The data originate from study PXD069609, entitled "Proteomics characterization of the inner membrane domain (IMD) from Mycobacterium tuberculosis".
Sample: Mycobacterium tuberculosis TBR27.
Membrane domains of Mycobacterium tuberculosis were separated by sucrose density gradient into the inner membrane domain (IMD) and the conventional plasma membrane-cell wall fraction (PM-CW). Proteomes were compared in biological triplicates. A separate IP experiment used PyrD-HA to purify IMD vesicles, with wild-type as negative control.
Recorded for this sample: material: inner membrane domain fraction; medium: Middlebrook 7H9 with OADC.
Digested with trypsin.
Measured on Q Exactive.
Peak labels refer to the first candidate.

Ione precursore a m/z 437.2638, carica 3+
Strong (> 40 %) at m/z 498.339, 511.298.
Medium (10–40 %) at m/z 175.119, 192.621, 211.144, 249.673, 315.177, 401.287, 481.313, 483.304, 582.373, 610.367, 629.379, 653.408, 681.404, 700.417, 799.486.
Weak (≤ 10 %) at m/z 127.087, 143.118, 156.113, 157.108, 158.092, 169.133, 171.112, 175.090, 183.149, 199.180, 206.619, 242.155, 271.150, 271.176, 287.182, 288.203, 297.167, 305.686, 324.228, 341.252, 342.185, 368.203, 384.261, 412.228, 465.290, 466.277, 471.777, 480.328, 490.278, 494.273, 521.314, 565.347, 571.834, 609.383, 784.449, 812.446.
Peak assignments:
| m/z | ion |
|---|---|
| 175.12 | y1 +R |
| 288.20 | y2 +L |
| 401.29 | y3 +L |
| 498.34 | y4 +P |
| 249.67 | y4++ |
| 629.38 | y5 +M |
| 700.42 | y6 +A |
| 799.49 | y7 +V |
| 315.18 | b3 +RGT |
| 158.09 | b3++ |
| 412.23 | b4 +P |
| 206.62 | b4++ |
| 511.30 | b5 +V |
| 610.37 | b6 +V |
| 305.69 | b6++ |
| 681.40 | b7 +A |
| 812.45 | b8 +M |
| 157.11 | y1-H2O |
| 271.18 | y2-NH3 |
| 384.26 | y3-NH3 |
| 480.33 | y4-H2O |
| 481.31 | y4-NH3 |
| 297.17 | b3-H2O |
| 494.27 | b5-NH3 |
| 287.18 | a3 |
| 483.30 | a5 |
| 582.37 | a6 |
| 653.41 | a7 |
| 784.45 | a8 |
| 143.12 | int VA-CO |
| 171.11 | int VA |
| 183.15 | int PL-CO |
| 211.14 | int PL |
| 324.23 | int PLL |
| 342.19 | int MPL |
What it could be:
- RGTPVVAMPLLR, 99%
Elemental formula: C58H104N18O14S
Precursor error: -0.3 ppm
Order not fixed by the main ion series: R1-T3